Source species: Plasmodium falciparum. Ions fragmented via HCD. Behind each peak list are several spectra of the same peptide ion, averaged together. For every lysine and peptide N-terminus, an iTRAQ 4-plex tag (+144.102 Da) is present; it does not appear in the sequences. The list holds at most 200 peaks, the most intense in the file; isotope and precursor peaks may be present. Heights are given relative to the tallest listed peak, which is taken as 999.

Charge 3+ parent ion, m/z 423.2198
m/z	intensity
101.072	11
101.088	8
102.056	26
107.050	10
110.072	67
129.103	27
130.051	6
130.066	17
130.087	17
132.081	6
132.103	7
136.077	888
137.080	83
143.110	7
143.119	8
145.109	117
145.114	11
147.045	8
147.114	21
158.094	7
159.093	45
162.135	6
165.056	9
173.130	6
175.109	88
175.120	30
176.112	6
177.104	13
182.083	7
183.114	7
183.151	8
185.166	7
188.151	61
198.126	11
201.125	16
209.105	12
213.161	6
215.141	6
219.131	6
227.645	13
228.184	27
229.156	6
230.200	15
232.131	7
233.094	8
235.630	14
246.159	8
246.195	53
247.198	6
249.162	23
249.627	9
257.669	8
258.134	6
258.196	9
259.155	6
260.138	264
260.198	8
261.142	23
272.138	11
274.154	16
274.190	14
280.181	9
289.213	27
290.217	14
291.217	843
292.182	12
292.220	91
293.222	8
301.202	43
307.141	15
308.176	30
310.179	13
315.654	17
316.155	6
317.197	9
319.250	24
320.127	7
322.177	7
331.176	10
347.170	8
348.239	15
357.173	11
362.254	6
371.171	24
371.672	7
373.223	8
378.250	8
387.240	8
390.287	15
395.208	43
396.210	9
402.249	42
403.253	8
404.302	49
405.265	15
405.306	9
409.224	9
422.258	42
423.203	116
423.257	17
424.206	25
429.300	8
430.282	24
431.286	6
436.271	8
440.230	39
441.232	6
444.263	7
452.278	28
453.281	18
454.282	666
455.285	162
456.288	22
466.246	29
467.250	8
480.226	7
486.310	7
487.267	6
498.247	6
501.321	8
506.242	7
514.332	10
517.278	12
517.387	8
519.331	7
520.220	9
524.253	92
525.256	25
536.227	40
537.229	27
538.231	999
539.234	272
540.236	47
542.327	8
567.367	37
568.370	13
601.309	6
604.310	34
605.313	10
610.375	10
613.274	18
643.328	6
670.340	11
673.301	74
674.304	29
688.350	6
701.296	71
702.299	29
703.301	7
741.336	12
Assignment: DYDYLYK (prob. 0.98)
PTMs: only the fixed ones; Theoretical neutral mass: 1266.6376 Da; Stretches of unproven order: Y2-D3
Peak identities: 136.077 -> immonium Y; 137.080 -> immonium Y iso1; 145.109 -> intact tag; 219.131 -> y2-NH3++; 227.645 -> y2++; 260.138 -> b1; 261.142 -> b1 iso1; 274.190 -> y1-NH3; 291.217 -> y1; 292.220 -> y1 iso1; 293.222 -> y1 iso2; 395.208 -> a2; 396.210 -> a2 iso1; 436.271 -> y2-H2O; 454.282 -> y2; 455.285 -> y2 iso1; 456.288 -> y2 iso2; 520.220 -> b3-H2O; 538.231 -> b3; 539.234 -> b3 iso1; 540.236 -> b3 iso2; 567.367 -> y3; 568.370 -> y3 iso1; 673.301 -> a4; 674.304 -> a4 iso1; 701.296 -> b4; 702.299 -> b4 iso1; 703.301 -> b4 iso2